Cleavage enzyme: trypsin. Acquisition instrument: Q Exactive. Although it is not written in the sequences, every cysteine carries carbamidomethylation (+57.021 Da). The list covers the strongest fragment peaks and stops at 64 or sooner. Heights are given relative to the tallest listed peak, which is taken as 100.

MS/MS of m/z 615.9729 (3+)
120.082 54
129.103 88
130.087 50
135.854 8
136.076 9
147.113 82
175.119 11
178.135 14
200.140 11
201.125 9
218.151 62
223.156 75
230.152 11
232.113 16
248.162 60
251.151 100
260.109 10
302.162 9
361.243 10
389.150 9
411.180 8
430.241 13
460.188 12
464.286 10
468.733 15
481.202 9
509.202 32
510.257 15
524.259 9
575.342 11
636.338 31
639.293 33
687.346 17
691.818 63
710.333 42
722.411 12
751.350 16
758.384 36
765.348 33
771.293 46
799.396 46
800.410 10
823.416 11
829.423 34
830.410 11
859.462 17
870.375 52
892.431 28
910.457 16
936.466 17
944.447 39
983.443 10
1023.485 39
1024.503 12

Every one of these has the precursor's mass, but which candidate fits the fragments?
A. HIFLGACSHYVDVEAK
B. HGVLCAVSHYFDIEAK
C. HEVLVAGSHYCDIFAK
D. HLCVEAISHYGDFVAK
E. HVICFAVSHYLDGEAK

D (HLCVEAISHYGDFVAK).

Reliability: firm, 99%
Labelled peaks: 120.082 immonium F; 129.103 y1-H2O; 130.087 y1-NH3; 136.076 immonium Y; 147.113 y1; 200.140 y2-H2O; 201.125 y2-NH3; 218.151 y2; 223.156 a2; 232.113 int CV-CO; 251.151 b2; 260.109 int CV; 389.150 int CVE; 411.180 b3; 460.188 int CVEA; 464.286 y4; 468.733 y8^2+; 510.257 b4; 524.259 b9^2+; 636.338 y6; 639.293 b5; 691.818 b12^2+; 710.333 b6; 765.348 b13^2+; 799.396 y7; 823.416 b7; 892.431 b8-H2O; 910.457 b8; 936.466 y8; 1023.485 y9